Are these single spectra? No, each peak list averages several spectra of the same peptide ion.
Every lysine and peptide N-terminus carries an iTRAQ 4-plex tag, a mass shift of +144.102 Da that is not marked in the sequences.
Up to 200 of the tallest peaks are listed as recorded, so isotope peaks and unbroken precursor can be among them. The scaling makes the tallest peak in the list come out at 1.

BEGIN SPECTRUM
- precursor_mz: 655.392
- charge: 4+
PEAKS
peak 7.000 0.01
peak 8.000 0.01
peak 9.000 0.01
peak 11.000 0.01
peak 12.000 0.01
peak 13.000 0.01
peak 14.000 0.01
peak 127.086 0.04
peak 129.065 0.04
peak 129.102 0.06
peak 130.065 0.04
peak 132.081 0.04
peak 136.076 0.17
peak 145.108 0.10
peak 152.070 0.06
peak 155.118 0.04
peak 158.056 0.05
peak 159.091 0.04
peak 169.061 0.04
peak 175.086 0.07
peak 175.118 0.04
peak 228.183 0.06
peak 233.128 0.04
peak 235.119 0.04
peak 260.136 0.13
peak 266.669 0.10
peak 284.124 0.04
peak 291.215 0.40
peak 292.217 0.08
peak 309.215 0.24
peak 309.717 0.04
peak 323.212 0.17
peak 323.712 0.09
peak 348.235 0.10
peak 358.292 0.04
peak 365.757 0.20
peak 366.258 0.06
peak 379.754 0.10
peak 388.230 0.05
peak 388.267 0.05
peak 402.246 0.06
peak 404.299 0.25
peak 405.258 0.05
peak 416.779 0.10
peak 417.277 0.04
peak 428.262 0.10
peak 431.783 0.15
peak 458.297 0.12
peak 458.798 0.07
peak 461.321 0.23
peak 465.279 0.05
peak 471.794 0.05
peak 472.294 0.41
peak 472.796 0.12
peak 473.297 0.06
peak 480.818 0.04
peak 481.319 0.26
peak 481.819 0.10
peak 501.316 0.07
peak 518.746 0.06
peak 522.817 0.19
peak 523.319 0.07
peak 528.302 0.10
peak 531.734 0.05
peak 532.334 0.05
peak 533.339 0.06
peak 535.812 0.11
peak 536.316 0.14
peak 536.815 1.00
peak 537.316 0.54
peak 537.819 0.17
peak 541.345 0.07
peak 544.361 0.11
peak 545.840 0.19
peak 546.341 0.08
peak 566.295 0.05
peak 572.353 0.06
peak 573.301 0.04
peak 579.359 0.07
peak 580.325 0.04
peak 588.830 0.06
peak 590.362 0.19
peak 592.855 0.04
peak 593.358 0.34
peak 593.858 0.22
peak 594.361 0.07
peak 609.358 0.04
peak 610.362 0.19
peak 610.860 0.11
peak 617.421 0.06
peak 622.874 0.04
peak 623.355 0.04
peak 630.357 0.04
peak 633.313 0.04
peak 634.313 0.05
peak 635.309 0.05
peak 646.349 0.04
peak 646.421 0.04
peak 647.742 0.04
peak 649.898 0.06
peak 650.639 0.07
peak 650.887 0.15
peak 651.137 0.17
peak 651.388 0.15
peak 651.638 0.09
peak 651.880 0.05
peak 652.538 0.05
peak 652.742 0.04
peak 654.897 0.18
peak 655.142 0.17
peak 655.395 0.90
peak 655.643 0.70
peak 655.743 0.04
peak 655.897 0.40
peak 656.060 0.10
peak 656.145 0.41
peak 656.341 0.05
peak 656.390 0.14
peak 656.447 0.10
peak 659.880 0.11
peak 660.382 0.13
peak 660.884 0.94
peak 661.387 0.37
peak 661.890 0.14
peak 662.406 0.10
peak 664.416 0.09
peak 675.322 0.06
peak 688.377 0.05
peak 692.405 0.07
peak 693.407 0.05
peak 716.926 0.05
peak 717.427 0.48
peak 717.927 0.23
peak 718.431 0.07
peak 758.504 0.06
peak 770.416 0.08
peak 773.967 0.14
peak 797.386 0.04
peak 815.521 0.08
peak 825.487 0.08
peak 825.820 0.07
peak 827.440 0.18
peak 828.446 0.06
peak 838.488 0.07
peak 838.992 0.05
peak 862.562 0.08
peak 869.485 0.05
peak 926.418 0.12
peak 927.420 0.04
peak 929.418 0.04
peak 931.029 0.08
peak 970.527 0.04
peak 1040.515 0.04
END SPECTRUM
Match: DKLIGQEIITEEVKEGIK [very strong, 99%]
Modified residues: only the fixed ones
Elemental formula: C106[13C]12H204N26[15N]4O35
Bond coverage: 17 of 17
Identified fragments: 291.215 -> y1 +K | 404.299 -> y2 +I | 461.321 -> y3 +G | 590.362 -> y4 +E | 862.562 -> y5 +K | 431.783 -> y5++ | 481.319 -> y6++ +V | 545.840 -> y7++ +E | 610.362 -> y8++ +E | 660.884 -> y9++ +T | 717.427 -> y10++ +I | 773.967 -> y11++ +I | 838.488 -> y12++ +E | 931.029 -> y14++ +GQ | 260.136 -> b1 +D | 532.334 -> b2 +K | 266.669 -> b2++ | 323.212 -> b3++ +L | 758.504 -> b4 +I | 379.754 -> b4++ | 815.521 -> b5 +G | 472.294 -> b6++ +Q | 536.815 -> b7++ +E | 593.358 -> b8++ +I | 649.898 -> b9++ +I | 572.353 -> y4-H2O | 651.880 -> y9-H2O++ | 528.302 -> b7-NH3++ | 617.421 -> a3 | 650.887 -> prec-H2O++++ | 651.137 -> prec-NH3++++ | 655.395 -> prec++++ | 402.246 -> internal KE | 501.316 -> internal EVK | 630.357 -> internal EEVK | 145.108 -> cleaved tag | 292.217 -> y1 isotope | 323.712 -> b3++ isotope | 472.796 -> b6++ isotope | 473.297 -> b6++ 2nd isotope | 481.819 -> y6++ isotope | 537.316 -> b7++ isotope | 537.819 -> b7++ 2nd isotope | 546.341 -> y7++ isotope | 593.858 -> b8++ isotope | 594.361 -> b8++ 2nd isotope | 610.860 -> y8++ isotope | 651.388 -> prec-NH3++++ isotope | 651.638 -> prec-NH3++++ 2nd isotope | 655.643 -> prec++++ isotope | 655.897 -> prec++++ 2nd isotope | 656.145 -> prec++++ 3rd isotope | 661.387 -> y9++ isotope | 661.890 -> y9++ 2nd isotope | 717.927 -> y10++ isotope | 718.431 -> y10++ 2nd isotope | 838.992 -> y12++ isotope

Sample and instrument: The biological material was derived from Plasmodium falciparum. For these spectra the fragmentation method was HCD.